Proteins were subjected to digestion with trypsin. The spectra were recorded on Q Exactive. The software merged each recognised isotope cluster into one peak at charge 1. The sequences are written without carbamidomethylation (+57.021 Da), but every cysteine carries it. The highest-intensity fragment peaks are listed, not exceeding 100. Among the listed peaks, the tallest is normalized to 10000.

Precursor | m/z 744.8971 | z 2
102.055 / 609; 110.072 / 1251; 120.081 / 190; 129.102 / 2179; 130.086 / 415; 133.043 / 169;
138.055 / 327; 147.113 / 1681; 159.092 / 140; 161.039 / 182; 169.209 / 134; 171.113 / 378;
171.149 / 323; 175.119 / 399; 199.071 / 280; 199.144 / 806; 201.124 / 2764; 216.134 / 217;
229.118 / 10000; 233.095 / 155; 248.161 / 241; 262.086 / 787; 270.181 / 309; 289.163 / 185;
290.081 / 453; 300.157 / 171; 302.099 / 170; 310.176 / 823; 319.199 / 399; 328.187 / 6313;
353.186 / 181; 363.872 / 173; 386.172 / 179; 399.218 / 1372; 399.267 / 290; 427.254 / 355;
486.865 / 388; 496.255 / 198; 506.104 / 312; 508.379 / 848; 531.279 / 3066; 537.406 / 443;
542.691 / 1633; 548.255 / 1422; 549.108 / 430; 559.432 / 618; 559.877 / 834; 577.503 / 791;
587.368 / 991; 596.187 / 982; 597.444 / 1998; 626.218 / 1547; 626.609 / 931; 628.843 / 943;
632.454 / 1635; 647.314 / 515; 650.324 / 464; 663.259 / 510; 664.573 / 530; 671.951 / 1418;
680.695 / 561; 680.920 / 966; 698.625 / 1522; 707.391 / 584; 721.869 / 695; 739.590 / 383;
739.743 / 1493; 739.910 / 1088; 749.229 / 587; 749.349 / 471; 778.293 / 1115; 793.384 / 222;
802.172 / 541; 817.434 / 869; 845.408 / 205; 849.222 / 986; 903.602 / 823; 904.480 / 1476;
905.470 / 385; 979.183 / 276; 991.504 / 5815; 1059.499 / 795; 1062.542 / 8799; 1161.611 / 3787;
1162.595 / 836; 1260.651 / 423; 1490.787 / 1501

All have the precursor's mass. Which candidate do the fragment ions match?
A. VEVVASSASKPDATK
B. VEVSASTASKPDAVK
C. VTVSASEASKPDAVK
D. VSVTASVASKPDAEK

Answer: A

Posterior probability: 99%
Fragment annotation:
102.055 imm. E
129.102 y1-H2O
130.086 y1-NH3
147.113 y1
171.113 VA internal
171.149 VV-CO internal
199.144 VV internal
201.124 a2
216.134 SK internal
229.118 b2
248.161 y2
270.181 VVA internal
310.176 b3-H2O
319.199 y3
328.187 b3
427.254 b4
496.255 y10²⁺
531.279 y5
817.434 y8
904.480 y9
991.504 y10
1062.542 y11
1161.611 y12